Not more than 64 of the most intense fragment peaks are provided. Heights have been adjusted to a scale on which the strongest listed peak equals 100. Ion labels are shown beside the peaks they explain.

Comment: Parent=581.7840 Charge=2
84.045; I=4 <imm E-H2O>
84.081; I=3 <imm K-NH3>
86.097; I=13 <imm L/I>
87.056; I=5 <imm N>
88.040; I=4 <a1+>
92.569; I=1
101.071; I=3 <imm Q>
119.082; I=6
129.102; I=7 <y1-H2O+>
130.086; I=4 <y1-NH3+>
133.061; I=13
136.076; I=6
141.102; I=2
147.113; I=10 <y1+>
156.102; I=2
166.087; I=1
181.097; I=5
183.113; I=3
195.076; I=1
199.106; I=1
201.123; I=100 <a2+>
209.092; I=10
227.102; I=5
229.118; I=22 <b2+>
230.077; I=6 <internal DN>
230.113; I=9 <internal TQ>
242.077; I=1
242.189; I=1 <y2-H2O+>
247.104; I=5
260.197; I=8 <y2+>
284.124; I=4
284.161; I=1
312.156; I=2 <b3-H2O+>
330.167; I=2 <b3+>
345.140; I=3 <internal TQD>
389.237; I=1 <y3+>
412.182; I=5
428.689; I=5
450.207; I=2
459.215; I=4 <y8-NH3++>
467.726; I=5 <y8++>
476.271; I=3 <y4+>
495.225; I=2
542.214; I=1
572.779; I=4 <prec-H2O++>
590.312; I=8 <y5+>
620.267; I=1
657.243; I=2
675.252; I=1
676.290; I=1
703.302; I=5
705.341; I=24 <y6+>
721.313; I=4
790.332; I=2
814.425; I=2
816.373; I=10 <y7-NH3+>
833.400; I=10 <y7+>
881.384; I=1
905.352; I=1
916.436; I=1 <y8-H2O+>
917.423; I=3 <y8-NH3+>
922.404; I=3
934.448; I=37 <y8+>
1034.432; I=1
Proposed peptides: {"DITQDNSELK": "99%"}
Elemental formula: C47H79N13O21
Share of listed intensity explained: 75%
Bonds covered: 8 of 9
Source protein: Transmembrane anterior posterior transformation protein 1 homolog (TAPT1, Q6NXT6)
Position in protein: 536-545
Protein's organism: Homo sapiens
Neutral mass: 1161.553 Da
Order taken from the database: D1-I2

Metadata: The sample analysed here came from Homo sapiens. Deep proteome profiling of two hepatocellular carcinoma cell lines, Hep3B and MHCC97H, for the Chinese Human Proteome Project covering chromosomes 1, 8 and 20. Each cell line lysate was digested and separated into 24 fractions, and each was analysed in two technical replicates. Fragmentation was carried out by HCD.